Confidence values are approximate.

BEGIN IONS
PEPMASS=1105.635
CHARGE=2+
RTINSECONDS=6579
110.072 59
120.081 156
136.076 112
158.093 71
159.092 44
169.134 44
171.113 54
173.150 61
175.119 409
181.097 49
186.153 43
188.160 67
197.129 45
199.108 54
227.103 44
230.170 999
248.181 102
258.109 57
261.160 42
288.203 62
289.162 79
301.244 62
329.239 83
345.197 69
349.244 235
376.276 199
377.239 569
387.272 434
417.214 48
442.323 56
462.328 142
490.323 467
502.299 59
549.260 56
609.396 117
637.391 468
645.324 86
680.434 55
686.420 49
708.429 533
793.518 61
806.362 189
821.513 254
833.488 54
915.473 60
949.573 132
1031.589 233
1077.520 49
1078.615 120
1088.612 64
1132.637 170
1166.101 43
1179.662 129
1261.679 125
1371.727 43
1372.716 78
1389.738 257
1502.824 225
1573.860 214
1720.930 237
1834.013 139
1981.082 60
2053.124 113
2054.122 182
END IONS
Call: [TMT6plex]-FLFAIQETPTFALDVIR
Reliability: 0.90
Mods: a TMT 6/10/11-plex tag on the N-terminus; Explained intensity: 79%; Bonds covered: 14 of 16; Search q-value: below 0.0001; Species: Synechococcus elongatus; Observed mass: 2209.255 Da; Residues the ladder does not order: P9-T10, A12-L13
Interpreted peaks:
| m/z | ion |
|---|---|
| 175.119 | y1 |
| 288.203 | y2 |
| 387.272 | y3 |
| 502.299 | y4 |
| 686.420 | y6 |
| 833.488 | y7 |
| 1031.589 | y9 |
| 1132.637 | y10 |
| 1261.679 | y11 |
| 1389.738 | y12 |
| 1502.824 | y13 |
| 1573.860 | y14 |
| 1720.930 | y15 |
| 1834.013 | y16 |
| 377.239 | b1 |
| 490.323 | b2 |
| 637.391 | b3 |
| 708.429 | b4 |
| 821.513 | b5 |
| 949.573 | b6 |
| 1078.615 | b7 |
| 1179.662 | b8 |
| 158.093 | y1-17 |
| 1371.727 | y12-18 |
| 1372.716 | y12-17 |
| 349.244 | a1 |
| 462.328 | a2 |
| 609.396 | a3 |
| 680.434 | a4 |
| 793.518 | a5 |
| 171.113 | internal TP-28 |
| 181.097 | internal TP-18 |
| 199.108 | internal TP |
| 258.109 | internal QE |
| 261.160 | internal LF |
| 417.214 | internal PTFA |
| 645.324 | internal PTFALD |
| 120.081 | imm(F) |
| 230.170 | whole tag |

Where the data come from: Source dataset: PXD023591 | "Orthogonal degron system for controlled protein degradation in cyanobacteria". The specimen is from Synechococcus elongatus PCC 7942 = FACHB-805. The study installs and optimizes an orthogonal degron system for inducible, controlled protein degradation in the cyanobacterium Synechococcus elongatus PCC 7942. Proteome-wide effects were assessed by TMT-labelled quantitative proteomics comparing uninduced cultures with cultures induced for 2 h and 4 h, three replicates each, all multiplexed in one run. Conditions of this sample: strain: PCC 7942; method: TMT labelling, nanoLC-MS/MS Q Exactive HF-X, HCD DDA; mixed conditions: uninduced, 2 h induced, 4 h induced degron system (3 replicates each). Protease used: trypsin.